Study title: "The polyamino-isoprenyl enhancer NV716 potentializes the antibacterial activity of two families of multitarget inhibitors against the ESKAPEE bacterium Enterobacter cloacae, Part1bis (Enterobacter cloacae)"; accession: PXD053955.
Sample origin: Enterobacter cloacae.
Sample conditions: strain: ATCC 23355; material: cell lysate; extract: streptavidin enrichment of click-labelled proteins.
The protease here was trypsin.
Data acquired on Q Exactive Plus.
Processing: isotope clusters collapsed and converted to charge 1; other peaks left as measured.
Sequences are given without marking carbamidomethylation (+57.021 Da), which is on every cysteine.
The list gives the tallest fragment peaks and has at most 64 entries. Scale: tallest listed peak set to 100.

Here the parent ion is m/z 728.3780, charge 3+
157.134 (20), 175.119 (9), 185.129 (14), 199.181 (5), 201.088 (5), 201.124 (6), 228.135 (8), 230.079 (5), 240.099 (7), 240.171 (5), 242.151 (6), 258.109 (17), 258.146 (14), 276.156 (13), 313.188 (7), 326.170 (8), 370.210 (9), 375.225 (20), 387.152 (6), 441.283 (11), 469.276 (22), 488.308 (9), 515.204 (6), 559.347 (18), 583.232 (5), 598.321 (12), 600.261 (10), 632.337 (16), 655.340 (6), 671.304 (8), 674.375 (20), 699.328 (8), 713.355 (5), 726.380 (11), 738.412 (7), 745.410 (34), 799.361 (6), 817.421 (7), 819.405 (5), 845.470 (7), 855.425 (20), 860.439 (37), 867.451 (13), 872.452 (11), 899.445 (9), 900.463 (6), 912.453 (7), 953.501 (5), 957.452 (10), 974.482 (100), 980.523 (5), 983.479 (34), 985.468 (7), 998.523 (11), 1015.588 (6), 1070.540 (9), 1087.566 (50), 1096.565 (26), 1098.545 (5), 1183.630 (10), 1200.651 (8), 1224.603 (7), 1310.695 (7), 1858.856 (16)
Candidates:
  ALQGVEGAEQLLNDADALVEK - confident, 99%
Modified residues: none | Calculated mass: 2182.1117 Da | Precursor mass error: +0.2 ppm | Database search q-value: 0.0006 | Protein's organism: Enterobacter cloacae | Order not fixed by the main ion series: A1-L2, E20-K21
Assigned peaks: 157.134 = a2; 185.129 = b2; 201.088 = internal-AE; 228.135 = internal-LN; 230.079 = internal-ND; 240.099 = internal-EQ-H2O; 242.151 = internal-LQ; 258.109 = internal-EQ; 258.146 = y2-H2O; 276.156 = y2; 313.188 = b3; 370.210 = b4; 375.225 = y3; 387.152 = internal-EGAE; 441.283 = a5; 469.276 = b5; 488.308 = y4; 559.347 = y5; 598.321 = b6; 655.340 = b7; 674.375 = y6; 726.380 = b8; 745.410 = y7; 855.425 = b9; 860.439 = y8; 957.452 = y9-NH3; 974.482 = y9; 983.479 = b10; 1070.540 = y10-NH3; 1087.566 = y10; 1096.565 = b11; 1183.630 = y11-NH3; 1200.651 = y11; 1310.695 = y12-H2O